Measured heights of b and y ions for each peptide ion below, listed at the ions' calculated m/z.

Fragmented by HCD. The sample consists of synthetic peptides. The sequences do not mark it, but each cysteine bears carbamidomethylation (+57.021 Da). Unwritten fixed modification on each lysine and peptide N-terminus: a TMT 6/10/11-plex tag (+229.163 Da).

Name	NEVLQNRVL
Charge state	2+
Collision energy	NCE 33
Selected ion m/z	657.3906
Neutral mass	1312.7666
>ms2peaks
231.170 <9%> [y2]
344.213 <18%> [b1]
387.271 <5%> [y3]
473.256 <40%> [b2]
501.314 <7%> [y4]
542.309 <100%> [b7²⁺]
572.324 <42%> [b3]
591.843 <46%> [b8²⁺]
629.373 <9%> [y5]
685.408 <38%> [b4]
742.457 <17%> [y6]
813.467 <25%> [b5]
841.525 <22%> [y7]
927.510 <9%> [b6]
970.568 <16%> [y8]

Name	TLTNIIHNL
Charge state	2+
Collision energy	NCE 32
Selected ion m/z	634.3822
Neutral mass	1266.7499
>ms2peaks
132.102 <1%> [y1]
246.145 <11%> [y2]
331.218 <3%> [b1]
383.204 <60%> [y3]
444.302 <4%> [b2]
496.288 <7%> [y4]
511.813 <56%> [b7²⁺]
545.350 <4%> [b3]
568.835 <43%> [b8²⁺]
659.393 <42%> [b4]
772.477 <76%> [b5]
885.561 <100%> [b6]
1022.620 <5%> [b7]

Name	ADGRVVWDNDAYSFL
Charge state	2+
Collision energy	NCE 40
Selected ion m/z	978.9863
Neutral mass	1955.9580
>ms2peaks
132.102 <3%> [y1]
279.170 <11%> [y2]
301.207 <8%> [b1]
416.234 <30%> [b2]
473.256 <3%> [b3]
507.290 <5%> [b7²⁺]
564.804 <47%> [b8²⁺]
621.825 <9%> [b9²⁺]
629.357 <7%> [b4]
679.339 <100%> [b10²⁺]
714.857 <13%> [b11²⁺]
728.425 <2%> [b5]
796.389 <5%> [b12²⁺]
827.494 <2%> [b6]
839.905 <1%> [b13²⁺]
1128.600 <9%> [b8]
1242.643 <2%> [b9]
1357.670 <14%> [b10]
1428.707 <2%> [b11]
1541.738 <1%> [y13]

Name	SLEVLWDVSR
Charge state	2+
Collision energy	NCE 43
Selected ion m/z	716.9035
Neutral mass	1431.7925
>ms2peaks
175.119 <70%> [y1]
262.151 <16%> [y2]
317.202 <38%> [b1]
361.219 <100%> [y3]
430.286 <22%> [b2]
476.246 <12%> [y4]
559.329 <96%> [b3]
658.397 <65%> [b4]
662.326 <7%> [y5]
771.481 <37%> [b5]
775.410 <9%> [y6]
874.478 <13%> [y7]
1003.521 <9%> [y8]
1072.588 <25%> [b7]
1116.605 <8%> [y9]

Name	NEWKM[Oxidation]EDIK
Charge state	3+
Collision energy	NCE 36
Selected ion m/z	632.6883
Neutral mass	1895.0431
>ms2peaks
344.213 <24%> [b1]
376.276 <38%> [y1]
473.256 <44%> [b2]
489.360 <100%> [y2]
508.800 <33%> [b4²⁺]
604.387 <22%> [y3]
619.365 <5%> [y6²⁺]
646.839 <4%> [b6²⁺]
659.335 <14%> [b3]
704.353 <29%> [b7²⁺]
712.405 <11%> [y7²⁺]
733.429 <19%> [y4]
760.895 <11%> [b8²⁺]
776.926 <5%> [y8²⁺]
880.465 <4%> [y5]
1016.593 <4%> [b4]
1520.782 <14%> [b8]

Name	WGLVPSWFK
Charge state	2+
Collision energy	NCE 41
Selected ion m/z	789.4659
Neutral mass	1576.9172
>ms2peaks
376.276 <35%> [y1]
416.250 <22%> [b1]
473.271 <63%> [b2]
523.344 <30%> [y2]
586.355 <100%> [b3]
685.423 <44%> [b4]
709.423 <15%> [y3]
796.456 <10%> [y4]
869.508 <4%> [b6]
893.508 <71%> [y5]
992.577 <7%> [y6]
1055.588 <1%> [b7]
1105.661 <1%> [y7]
1162.682 <5%> [y8]

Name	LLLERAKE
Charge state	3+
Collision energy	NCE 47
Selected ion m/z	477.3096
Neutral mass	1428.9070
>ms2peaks
148.060 <2%> [y1]
343.254 <100%> [b1]
366.732 <6%> [y4²⁺]
427.787 <4%> [b5²⁺]
431.253 <2%> [y5²⁺]
456.338 <94%> [b2]
505.318 <27%> [y2]
544.337 <5%> [y7²⁺]
569.422 <33%> [b3]
576.355 <28%> [y3]
698.465 <16%> [b4]
925.603 <4%> [b6]

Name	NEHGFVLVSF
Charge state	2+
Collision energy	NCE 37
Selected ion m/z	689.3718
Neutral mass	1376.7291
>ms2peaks
166.086 <5%> [y1]
253.118 <7%> [y2]
344.213 <2%> [b1]
407.706 <100%> [b5²⁺]
457.240 <62%> [b6²⁺]
473.256 <7%> [b2]
513.782 <6%> [b7²⁺]
610.315 <8%> [b3]
667.336 <14%> [b4]
814.405 <15%> [b5]
913.473 <11%> [b6]
1026.557 <4%> [b7]

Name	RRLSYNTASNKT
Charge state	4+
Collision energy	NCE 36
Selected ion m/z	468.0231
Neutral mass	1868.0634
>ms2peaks
120.066 <32%> [y1]
271.690 <4%> [b2²⁺]
340.536 <28%> [b6³⁺]
374.219 <26%> [b7³⁺]
386.271 <7%> [b1]
453.280 <19%> [b5²⁺]
477.323 <81%> [y2]
510.301 <100%> [b6²⁺]
560.825 <57%> [b7²⁺]
584.009 <14%> [b11³⁺]
591.366 <42%> [y3]
596.343 <24%> [b8²⁺]
639.859 <15%> [b9²⁺]
678.398 <74%> [y4]
696.881 <19%> [b10²⁺]
749.435 <5%> [y5]

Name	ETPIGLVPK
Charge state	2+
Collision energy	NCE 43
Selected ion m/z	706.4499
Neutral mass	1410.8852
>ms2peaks
359.213 <55%> [b1]
376.276 <21%> [y1]
460.260 <34%> [b2]
473.328 <100%> [y2]
557.313 <2%> [b3]
572.397 <7%> [y3]
670.397 <8%> [b4]
727.419 <28%> [b5]
742.502 <4%> [y5]
840.503 <12%> [b6]
939.571 <4%> [b7]
952.639 <1%> [y7]

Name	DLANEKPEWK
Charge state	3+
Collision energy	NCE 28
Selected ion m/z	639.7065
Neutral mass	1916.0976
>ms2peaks
345.197 <10%> [b1]
562.355 <20%> [y2]
565.335 <100%> [b6²⁺]
573.358 <70%> [y5²⁺]
678.382 <40%> [b8²⁺]
694.901 <10%> [y7²⁺]
730.419 <10%> [y8²⁺]
771.422 <20%> [b9²⁺]
772.404 <20%> [b5]
786.961 <20%> [y9²⁺]
788.450 <50%> [y4]